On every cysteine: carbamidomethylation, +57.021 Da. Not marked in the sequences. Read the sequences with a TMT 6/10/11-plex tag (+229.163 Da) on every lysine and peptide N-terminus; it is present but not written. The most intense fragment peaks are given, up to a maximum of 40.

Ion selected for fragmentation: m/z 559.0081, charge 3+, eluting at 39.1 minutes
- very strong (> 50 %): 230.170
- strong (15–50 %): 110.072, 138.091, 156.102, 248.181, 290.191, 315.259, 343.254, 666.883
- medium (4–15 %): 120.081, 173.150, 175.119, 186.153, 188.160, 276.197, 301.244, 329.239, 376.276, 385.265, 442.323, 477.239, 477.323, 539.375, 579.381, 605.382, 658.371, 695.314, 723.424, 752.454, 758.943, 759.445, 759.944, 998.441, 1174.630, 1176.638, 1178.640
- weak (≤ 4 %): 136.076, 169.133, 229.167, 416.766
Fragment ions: immonium F at 120.08 | whole tag at 230.17 | a(1) at 315.26 | b(1) at 343.25 | y(1) at 376.28 | y(2) at 477.32 | b(3) at 539.38 | y(3) at 605.38 | y(9)-NH3²⁺ at 658.37 | y(9)²⁺ at 666.88 | y(4) at 752.45
Putative peptide: IPVNNRFQTK
Probability: 99%
Modified residues: only the fixed ones
Mass error: +2.5 ppm
Intensity explained: 42%
Protein: Dihydrolipoyl dehydrogenase, mitochondrial (Dld, O08749)
Protein positions: 337-346
Species: Mus musculus
Measured neutral mass: 1674.002 Da

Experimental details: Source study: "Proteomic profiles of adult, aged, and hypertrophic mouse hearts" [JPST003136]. Taxon: Mus musculus. The sample: strain: C57BL/6J; material: heart left ventricle. The digestion used trypsin. Note that the data were acquired on Q Exactive with HCD fragmentation.